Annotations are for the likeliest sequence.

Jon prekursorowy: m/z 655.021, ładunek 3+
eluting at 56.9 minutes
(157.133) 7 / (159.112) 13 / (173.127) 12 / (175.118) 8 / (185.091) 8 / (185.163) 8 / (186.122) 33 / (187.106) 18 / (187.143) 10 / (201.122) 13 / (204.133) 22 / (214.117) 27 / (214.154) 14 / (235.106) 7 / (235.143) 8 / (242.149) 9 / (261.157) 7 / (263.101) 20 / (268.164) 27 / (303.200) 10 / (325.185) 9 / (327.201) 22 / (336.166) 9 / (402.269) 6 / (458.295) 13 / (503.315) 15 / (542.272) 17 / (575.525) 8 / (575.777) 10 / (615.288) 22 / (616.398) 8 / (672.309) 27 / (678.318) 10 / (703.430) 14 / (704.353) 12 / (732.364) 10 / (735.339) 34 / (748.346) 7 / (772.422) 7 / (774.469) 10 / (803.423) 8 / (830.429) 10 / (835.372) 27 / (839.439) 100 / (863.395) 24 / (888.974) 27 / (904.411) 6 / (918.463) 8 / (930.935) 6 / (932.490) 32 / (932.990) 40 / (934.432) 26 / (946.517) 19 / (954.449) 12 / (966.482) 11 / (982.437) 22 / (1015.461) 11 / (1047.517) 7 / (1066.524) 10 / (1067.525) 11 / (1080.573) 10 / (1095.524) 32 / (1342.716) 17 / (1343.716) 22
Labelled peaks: none
ID: unidentified
Observed mass: 1962.041 Da

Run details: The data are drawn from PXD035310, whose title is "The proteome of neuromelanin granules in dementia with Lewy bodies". Biological source: Homo sapiens. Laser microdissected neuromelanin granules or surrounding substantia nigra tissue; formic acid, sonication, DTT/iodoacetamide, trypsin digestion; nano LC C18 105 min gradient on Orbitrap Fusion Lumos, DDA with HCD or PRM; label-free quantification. Enzymatic digestion was performed using trypsin. Data were collected with HCD fragmentation on Orbitrap Fusion Lumos.